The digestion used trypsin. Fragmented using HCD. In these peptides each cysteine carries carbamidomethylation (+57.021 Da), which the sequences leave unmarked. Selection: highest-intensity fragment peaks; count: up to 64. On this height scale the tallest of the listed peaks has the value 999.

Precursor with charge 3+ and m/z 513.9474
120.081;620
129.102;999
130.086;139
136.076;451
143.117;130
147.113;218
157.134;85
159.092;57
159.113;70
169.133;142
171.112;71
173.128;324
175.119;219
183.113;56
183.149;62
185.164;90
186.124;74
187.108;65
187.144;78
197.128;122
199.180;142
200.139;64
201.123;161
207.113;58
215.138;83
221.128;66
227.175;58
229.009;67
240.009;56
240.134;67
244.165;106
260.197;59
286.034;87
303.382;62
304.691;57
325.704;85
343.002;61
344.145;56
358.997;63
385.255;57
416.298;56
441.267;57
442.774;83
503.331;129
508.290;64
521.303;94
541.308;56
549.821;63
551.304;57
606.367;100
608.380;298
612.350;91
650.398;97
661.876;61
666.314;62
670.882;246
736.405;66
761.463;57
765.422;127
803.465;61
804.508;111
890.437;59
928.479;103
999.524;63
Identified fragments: 120.08 = immonium F | 136.08 = immonium Y | 175.12 = y1 | 183.11 = b2-NH3 | 200.14 = b2 | 325.70 = y5++ | 416.30 = y3 | 503.33 = y4 | 541.31 = b5 | 612.35 = b6 | 650.40 = y5 | 765.42 = y6 | 890.44 = b8 | 928.48 = y7 | 999.52 = y8
Putative peptide: KANQVAYDFSLKR, high, 99%
Theoretical neutral mass: 1538.8205 Da | Error: -0.1 ppm | Matched intensity: 29% | Cleavages seen: 8 of 12 | Measured neutral mass: 1538.820 Da | Residues the ladder does not order: K1-A2, N3-V5, L11-K12